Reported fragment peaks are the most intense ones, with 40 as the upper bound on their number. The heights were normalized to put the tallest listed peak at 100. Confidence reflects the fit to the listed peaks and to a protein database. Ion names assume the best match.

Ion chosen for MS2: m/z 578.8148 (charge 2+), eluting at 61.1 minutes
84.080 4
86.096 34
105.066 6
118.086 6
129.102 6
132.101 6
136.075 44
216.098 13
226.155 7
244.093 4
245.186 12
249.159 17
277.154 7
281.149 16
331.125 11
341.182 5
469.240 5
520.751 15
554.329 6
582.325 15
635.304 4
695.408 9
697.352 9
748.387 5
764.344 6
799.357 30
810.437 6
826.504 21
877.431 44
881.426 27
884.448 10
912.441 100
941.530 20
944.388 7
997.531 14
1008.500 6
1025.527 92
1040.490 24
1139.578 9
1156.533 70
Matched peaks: 912.44 = b8, 1025.53 = b9, 86.10 = imm. L/I, 799.36 = b7, 826.50 = y7, 941.53 = y8, 582.33 = PKDQL internal, 997.53 = a9, 216.10 = b2, 245.19 = y2, 331.13 = b3, 884.45 = a8, 695.41 = PKDQLL internal, 226.16 = PK internal, 1008.50 = b9-NH3, 132.10 = y1, 341.18 = DPK internal, 469.24 = QDPK internal, 244.09 = QD internal, 84.08 = imm. K-NH3
Call: SQDPKDQLLL (confidence 99%)
Modified residues: none
Error: +1.3 ppm
Intensity explained: 55%
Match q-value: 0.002
Species: Homo sapiens
Likely interfering peptide: YIDKDLEYV (2+, m/z 579.29): 118.09 = y1, 277.15 = b2, 281.15 = y2, 635.30 = b5, 748.39 = b6, 877.43 = b7, 881.43 = y7, 1040.49 = b8

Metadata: Biological source: Homo sapiens. Recorded for this sample: run type: fraction series; strain: SK-N-MC expressing HLA-A*02:01; material: cells; health: Ewing sarcoma; treatment: untreated; extract: HLA class I peptides (bb7.2 immunoprecipitation); fraction: 1. Protease: none. Run on Orbitrap Fusion.